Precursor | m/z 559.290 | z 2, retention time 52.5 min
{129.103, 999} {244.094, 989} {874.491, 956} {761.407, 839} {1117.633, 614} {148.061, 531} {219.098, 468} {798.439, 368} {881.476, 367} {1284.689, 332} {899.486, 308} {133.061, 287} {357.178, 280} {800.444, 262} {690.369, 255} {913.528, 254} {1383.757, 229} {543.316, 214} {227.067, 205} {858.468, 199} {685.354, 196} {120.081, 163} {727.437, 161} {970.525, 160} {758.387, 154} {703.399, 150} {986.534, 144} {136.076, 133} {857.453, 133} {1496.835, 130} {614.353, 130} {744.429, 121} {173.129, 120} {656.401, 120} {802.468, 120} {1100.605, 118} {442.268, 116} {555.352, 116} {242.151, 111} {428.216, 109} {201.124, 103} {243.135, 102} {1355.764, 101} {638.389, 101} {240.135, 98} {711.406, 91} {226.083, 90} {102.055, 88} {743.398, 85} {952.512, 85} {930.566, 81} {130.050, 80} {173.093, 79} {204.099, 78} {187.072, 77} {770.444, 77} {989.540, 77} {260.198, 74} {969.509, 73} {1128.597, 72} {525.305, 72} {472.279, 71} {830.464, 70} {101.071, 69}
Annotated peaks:
m/z 148.061: y1
m/z 219.098: y2
m/z 690.369: y6
m/z 761.407: y7
m/z 874.491: y8
m/z 244.094: b2
m/z 357.178: b3
m/z 428.216: b4
m/z 685.354: b6
m/z 798.439: b7
m/z 899.486: b8
m/z 970.525: b9
m/z 130.050: y1-H2O
m/z 743.398: y7-H2O
m/z 226.083: b2-H2O
m/z 227.067: b2-NH3
m/z 881.476: b8-H2O
m/z 952.512: b9-H2O
m/z 770.444: a7
m/z 173.093: int. TA
m/z 242.151: int. QL
m/z 243.135: int. EL
m/z 442.268: int. LAKE
m/z 472.279: int. KELT
m/z 101.071: imm. Q
m/z 102.055: imm. E
Peptide matches:
  DQLAKELTAE (confident, 99%)
Formula: C47H80N12O19
Matched intensity: 52%
Bonds covered: 7 of 9
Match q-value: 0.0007
Protein's organism: Homo sapiens

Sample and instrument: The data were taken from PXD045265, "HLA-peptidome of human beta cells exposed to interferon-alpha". The sample was prepared from Homo sapiens. Immunopeptidomics of the human ECN90 beta-cell line, resting or exposed to interferon-alpha, to see how the cytokine changes the HLA class I peptide repertoire. Only interferon-alpha-treated runs are present in this subset, with biological replicates split into odd and even HPLC fractions. Sample details: strain: ECN90 beta-cell line; material: pancreatic beta cells; treatment: interferon-alpha; fraction: odd HPLC fractions pool. These peptides were analyzed without prior protease digestion. Instrument | Q Exactive HF.